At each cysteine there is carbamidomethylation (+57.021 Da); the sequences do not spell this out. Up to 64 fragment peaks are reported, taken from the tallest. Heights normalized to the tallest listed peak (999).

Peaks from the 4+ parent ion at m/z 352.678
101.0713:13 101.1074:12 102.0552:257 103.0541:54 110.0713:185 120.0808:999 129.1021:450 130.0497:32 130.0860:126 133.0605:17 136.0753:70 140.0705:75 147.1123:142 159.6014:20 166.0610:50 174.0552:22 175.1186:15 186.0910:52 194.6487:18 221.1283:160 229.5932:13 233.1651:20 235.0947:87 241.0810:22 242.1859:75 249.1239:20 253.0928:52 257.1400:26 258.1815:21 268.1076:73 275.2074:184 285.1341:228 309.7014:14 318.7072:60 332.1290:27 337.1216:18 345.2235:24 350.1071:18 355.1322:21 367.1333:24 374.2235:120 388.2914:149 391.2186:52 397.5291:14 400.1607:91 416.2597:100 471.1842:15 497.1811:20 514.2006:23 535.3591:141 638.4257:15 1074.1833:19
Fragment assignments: imm(F) at 120.08 | y1-H2O at 129.10 | imm(E) at 102.06 | b2 at 285.13 | imm(H) at 110.07 | y2 at 275.21 | internal TF-CO at 221.13 | y3 at 388.29 | y1 at 147.11 | y4 at 535.36 | y1-NH3 at 130.09 | y6-H2O(2+) at 374.22 | b3 at 400.16 | internal LK at 242.19 | y5(2+) at 318.71 | internal HD at 253.09 | a2 at 257.14 | internal HDN at 367.13 | b4 at 514.20 | y2-NH3 at 258.18 | internal TF at 249.12 | b4-NH3 at 497.18 | y3(2+) at 194.65 | y5-H2O(2+) at 309.70 | imm(K) at 101.11
Plausible peptides: {"FHDNEETFLKK": "near certain"}
Mods: none | Chemical formula: C64H94N16O20 | Calculated mass: 1406.6830 Da | Matched intensity: 79% | Cleavages seen: 8 of 10 | Protein: Albumin (ALB, P02768) | Location: 151-161 | Species: Homo sapiens | Precursor neutral mass: 1406.683 Da | Termini: one end was not made by the enzyme

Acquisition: The sample material stems from Homo sapiens. Sample details: material: cerebrospinal fluid. Digestion was done with trypsin. MS/MS acquired on Q Exactive. The software merged each recognised isotope cluster into one peak at charge 1.